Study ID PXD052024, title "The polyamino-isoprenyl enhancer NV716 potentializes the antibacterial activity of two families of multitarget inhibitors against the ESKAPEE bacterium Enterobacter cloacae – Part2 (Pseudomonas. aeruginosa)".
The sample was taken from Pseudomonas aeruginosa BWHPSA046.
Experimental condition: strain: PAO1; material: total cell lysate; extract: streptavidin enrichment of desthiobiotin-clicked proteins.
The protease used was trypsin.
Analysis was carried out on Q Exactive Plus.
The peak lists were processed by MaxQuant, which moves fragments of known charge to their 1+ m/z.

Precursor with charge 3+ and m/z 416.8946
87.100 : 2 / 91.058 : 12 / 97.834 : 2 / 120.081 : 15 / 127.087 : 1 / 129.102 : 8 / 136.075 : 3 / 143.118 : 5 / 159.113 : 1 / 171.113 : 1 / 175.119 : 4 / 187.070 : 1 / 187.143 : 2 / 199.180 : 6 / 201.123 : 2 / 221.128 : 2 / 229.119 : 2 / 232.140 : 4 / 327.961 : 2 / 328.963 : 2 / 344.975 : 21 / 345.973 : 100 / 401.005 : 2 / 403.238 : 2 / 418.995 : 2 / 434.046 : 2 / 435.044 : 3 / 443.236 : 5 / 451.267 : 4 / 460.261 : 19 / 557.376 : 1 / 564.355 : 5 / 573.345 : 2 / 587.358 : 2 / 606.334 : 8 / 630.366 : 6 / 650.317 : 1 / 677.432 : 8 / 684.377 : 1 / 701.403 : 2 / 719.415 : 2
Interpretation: LDATFAGLGK[+43.0058]GR
P(correct): 90%
Modifications: carbamylation on K10 | Elemental formula: C54H89N17O17 | Monoisotopic mass: 1247.6622 Da | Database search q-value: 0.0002 | Neutral mass: 1247.662 Da
Annotation: 175.119 [y1 +R]; 232.140 [y2 +G]; 403.238 [y3 +K[+43.0058]]; 460.261 [y4 +G]; 573.345 [y5 +L]; 630.366 [y6 +G]; 701.403 [y7 +A]; 229.119 [b2 +LD]; 443.236 [y4-NH3]; 684.377 [y7-NH3]; 201.123 [a2]; 120.081 [immonium F]